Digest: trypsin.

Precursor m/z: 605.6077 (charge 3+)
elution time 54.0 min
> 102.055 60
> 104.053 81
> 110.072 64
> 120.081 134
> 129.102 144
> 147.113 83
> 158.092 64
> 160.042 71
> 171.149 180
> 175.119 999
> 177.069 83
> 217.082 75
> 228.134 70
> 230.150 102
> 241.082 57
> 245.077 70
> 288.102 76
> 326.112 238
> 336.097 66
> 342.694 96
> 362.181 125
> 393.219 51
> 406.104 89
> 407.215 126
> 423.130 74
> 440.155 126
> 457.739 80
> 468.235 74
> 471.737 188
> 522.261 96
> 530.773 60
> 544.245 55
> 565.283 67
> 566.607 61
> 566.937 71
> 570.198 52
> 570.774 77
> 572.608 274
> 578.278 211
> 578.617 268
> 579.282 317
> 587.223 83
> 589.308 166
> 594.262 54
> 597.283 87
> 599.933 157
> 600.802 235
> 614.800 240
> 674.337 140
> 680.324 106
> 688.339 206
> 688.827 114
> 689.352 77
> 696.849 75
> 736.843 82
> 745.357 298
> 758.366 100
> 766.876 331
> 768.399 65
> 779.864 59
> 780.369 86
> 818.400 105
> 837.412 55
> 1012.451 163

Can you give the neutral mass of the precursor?
1813.801 Da; that is (m/z − 1.00728) times 3.

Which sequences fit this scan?
RRELEEETNAFNC[+47.9847]R (fairly confident, 90%)

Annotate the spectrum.
y1 +R 175.119
y2 +C[+47.9847] 326.112
y3 +N 440.155
y4 +F 587.223
b5++ 342.694
b6++ +E 407.215
b7++ +E 471.737
b8++ +T 522.261
b9++ +N 579.282
b10++ +A 614.800
b11++ +F 688.339
b12++ +N 745.357
y1-NH3 158.092
y3-NH3 423.130
y4-NH3 570.198
b9-NH3++ 570.774
b12-NH3++ 736.843
parent-NH3+++ 599.933
immonium E 102.055
immonium F 120.081

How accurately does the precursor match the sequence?
That is an error of 0.0 ppm, since the calculated m/z is 605.6077.

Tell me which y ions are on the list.
y1, y2, y3 and y4.

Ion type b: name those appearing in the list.
b5, b6, b7, b8, b9, b10, b11 and b12.

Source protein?
Septin-8 (Septin8, Q8CHH9), residues 388 to 401.